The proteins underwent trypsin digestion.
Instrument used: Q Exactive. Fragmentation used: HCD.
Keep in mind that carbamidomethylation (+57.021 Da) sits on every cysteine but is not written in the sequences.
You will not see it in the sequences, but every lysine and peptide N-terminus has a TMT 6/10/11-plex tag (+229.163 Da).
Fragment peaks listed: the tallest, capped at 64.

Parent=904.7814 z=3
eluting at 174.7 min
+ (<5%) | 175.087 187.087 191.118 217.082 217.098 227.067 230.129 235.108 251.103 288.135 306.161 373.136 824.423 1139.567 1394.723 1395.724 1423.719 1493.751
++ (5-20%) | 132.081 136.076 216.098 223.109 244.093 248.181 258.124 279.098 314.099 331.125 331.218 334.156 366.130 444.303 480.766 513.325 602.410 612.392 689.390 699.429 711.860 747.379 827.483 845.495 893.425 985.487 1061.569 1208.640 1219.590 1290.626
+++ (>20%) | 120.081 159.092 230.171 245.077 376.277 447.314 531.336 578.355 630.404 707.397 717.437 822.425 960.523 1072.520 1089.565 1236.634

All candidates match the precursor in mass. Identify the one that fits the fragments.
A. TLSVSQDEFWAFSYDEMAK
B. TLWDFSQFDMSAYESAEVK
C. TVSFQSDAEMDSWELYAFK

Option A.

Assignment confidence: 99%
Identified fragments: F immonium 120.081, Y immonium 136.076, W immonium 159.092, SQ internal 216.098, DE-CO internal 217.082, FS-H2O internal 217.098, SY-CO internal 223.109, DE-H2O internal 227.067, WA-CO internal 230.129, tag ion 230.171, FS internal 235.108, QD internal 244.093, DE internal 245.077, SY internal 251.103, WA internal 258.124, YD internal 279.098, FW-CO internal 306.161, SQD internal 331.125, b(1) 331.218, FW internal 334.156, SYD internal 366.130, QDE internal 373.136, y(1) 376.277, b(2) 444.303, y(2) 447.314, b(3)-H2O 513.325, b(3) 531.336, y(3) 578.355, a(4) 602.410, b(4)-H2O 612.392, b(4) 630.404, y(4)-H2O 689.390, b(5)-H2O 699.429, y(4) 707.397, b(5) 717.437, y(5) 822.425, b(6)-H2O 827.483, b(6) 845.495, b(7) 960.523, y(6) 985.487, a(8) 1061.569, y(7) 1072.520, b(8) 1089.565, a(9) 1208.640, y(8) 1219.590, b(9) 1236.634, y(9) 1290.626, b(11) 1493.751